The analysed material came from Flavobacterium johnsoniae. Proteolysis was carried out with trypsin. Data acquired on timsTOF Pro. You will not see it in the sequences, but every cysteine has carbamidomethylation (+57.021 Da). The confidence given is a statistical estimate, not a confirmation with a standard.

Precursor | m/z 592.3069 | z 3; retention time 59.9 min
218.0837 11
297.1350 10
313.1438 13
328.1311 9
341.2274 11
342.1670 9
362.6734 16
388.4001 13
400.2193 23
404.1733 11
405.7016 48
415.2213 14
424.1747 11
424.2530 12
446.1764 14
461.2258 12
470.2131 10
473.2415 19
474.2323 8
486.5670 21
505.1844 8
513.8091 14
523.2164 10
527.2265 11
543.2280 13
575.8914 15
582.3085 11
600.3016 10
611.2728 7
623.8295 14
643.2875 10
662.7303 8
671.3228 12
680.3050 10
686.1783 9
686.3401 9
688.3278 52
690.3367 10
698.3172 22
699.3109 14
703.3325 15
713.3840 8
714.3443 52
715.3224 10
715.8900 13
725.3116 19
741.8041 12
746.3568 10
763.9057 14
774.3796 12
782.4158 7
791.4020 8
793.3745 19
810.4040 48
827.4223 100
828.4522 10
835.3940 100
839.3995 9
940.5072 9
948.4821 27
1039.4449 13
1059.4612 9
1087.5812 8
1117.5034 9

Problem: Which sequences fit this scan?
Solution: LNKDENLLFSQYYK
Probability: 0.99

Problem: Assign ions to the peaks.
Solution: 473.2415 [y3] | 688.3278 [y5] | 835.3940 [y6] | 948.4821 [y7] | 774.3796 [y12++] | 600.3016 [b5] | 714.3443 [b6] | 827.4223 [b7] | 940.5072 [b8] | 1087.5812 [b9] | 810.4040 [b7-NH3] | 405.7016 [b7-NH3++]

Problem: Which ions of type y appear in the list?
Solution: y3, y5, y6, y7 and y12.

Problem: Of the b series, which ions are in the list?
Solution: b5, b6, b7, b8 and b9.

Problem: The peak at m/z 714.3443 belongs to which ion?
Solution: m/z 714.3443: b6, the first 6 residues (LNKDEN), charge 1+.